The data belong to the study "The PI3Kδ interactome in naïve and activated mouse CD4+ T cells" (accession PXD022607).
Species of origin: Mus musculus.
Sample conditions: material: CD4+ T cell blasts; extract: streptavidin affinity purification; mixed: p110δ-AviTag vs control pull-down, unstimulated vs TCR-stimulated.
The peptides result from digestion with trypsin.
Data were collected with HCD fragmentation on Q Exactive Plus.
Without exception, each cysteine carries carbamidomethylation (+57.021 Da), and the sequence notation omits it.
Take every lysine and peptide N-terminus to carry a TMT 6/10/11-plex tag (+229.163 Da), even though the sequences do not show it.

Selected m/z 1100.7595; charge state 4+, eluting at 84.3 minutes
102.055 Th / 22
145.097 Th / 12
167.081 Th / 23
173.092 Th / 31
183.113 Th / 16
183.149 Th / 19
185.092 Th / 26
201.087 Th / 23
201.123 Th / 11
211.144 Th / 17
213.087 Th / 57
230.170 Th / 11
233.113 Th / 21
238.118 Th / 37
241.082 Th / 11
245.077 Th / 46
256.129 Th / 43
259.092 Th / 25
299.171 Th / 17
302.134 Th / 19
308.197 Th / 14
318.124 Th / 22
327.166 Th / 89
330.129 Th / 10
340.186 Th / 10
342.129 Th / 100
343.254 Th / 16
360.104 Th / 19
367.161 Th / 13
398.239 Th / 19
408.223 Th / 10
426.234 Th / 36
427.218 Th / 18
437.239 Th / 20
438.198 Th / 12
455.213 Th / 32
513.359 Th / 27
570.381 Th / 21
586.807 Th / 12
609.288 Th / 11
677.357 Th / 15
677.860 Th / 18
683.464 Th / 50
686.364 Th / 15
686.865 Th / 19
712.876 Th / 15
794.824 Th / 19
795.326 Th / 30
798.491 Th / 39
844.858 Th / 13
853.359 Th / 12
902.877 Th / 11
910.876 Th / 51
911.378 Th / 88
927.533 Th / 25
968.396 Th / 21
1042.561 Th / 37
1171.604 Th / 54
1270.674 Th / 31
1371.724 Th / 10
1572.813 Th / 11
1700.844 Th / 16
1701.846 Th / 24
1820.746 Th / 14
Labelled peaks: {"y2": 233.113, "y8": 968.396, "y16": 1820.746, "y16(2+)": 910.876, "b1": 343.254, "b3": 513.359, "b4": 570.381, "b5": 683.464, "b6": 798.491, "b7": 927.533, "b8": 1042.561, "b9": 1171.604, "b10": 1270.674, "b11": 1371.724, "b14": 1700.844, "internal PSA-H2O": 238.118, "internal PSA": 256.129, "internal TAE": 302.134, "internal IPP": 308.197, "internal PSAA": 327.166, "internal AEE": 330.129, "internal EIP": 340.186, "internal PDE": 342.129, "internal DED": 360.104, "internal PSAAV": 426.234, "internal EIPP": 437.239, "internal PDEI": 455.213, "internal PPLEGD": 609.288, "Imm-E": 102.055, "tag ion": 230.170, "y16(2+) 13C": 911.378, "b14 13C": 1701.846}
Plausible peptides:
  LGLGIDEDEVTAEEPSAAVPDEIPPLEGDEDASRM(diox)EEVD, outside chance